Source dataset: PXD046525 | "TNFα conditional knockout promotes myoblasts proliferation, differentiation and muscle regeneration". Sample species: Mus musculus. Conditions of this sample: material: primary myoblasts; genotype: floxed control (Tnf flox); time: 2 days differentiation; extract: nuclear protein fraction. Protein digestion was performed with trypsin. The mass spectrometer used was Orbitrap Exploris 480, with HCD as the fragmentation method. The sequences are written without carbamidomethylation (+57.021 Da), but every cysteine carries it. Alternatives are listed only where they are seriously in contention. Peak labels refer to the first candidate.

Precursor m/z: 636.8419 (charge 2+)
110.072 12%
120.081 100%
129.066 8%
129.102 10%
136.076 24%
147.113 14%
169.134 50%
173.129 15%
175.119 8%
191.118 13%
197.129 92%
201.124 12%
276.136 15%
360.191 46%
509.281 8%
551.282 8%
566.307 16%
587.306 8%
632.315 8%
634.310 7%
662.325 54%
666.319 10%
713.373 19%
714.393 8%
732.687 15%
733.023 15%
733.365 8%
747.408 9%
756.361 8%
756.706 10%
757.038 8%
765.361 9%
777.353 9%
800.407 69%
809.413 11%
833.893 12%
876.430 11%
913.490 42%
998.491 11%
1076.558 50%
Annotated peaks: [(147.113, "y1 +K"), (509.281, "y5"), (566.307, "y6 +G"), (713.373, "y7 +F"), (800.407, "y8 +S"), (913.490, "y9 +I"), (1076.558, "y10 +Y"), (197.129, "b2 +[Delta:H(2)C(2)]-VA"), (360.191, "b3 +Y"), (129.102, "y1-H2O"), (169.134, "a2"), (129.066, "internal AG"), (173.129, "internal IS-CO"), (201.124, "internal IS"), (110.072, "imm(H)"), (120.081, "imm(F)"), (136.076, "imm(Y)")]
Rank 1: [Delta:H(2)C(2)]-VAYISFGPHAGK
Confidence: low